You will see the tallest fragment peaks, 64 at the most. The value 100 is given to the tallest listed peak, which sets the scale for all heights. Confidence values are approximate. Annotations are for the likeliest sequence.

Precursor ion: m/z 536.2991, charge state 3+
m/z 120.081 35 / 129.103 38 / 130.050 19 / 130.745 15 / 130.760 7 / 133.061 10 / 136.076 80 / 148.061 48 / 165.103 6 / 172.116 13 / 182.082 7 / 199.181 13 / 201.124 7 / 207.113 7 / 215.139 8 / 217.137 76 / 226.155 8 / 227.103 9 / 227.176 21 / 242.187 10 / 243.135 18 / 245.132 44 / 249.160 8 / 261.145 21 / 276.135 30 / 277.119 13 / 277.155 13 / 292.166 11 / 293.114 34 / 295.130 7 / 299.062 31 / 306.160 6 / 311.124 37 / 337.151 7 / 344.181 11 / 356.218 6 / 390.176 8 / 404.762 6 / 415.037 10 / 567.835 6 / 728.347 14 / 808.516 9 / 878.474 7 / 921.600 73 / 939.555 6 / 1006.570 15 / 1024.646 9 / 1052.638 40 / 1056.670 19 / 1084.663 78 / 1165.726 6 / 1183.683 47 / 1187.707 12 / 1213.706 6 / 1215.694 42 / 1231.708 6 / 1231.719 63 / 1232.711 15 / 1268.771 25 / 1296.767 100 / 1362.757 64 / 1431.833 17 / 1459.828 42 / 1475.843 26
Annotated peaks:
148.061 y1
311.124 y2
878.474 y7
1006.570 y8
567.835 y9++
1231.719 y10
1362.757 y11
1475.843 y12
245.132 b2
1183.683 b10
1296.767 b11
1459.828 b12
130.050 y1-H2O
293.114 y2-H2O
1213.706 y10-H2O
217.137 a2
1268.771 a11
1431.833 a12
226.155 int. PK
249.160 int. IY-CO
277.155 int. IY
136.076 Imm-Y
1232.711 y10 isotope
Shortlist: {"MLMPKKNRIAIYE": "99%"}
Elemental formula: C72H123N19O18S2 | Calculated monoisotopic mass: 1605.8735 Da | Precursor mass error: +1.2 ppm | Share of listed intensity explained: 53% | Bond coverage: 9 of 12 | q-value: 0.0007 | Source protein: Small ribosomal subunit protein eS10 (RPS10, P46783) | Position in protein: 1-13 | Taxon: Homo sapiens | Precursor neutral mass: 1605.875 Da

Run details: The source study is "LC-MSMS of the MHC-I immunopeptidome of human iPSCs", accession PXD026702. Organism: Homo sapiens. These peptides were analyzed without prior protease digestion. The instrument in this experiment was Q Exactive HF.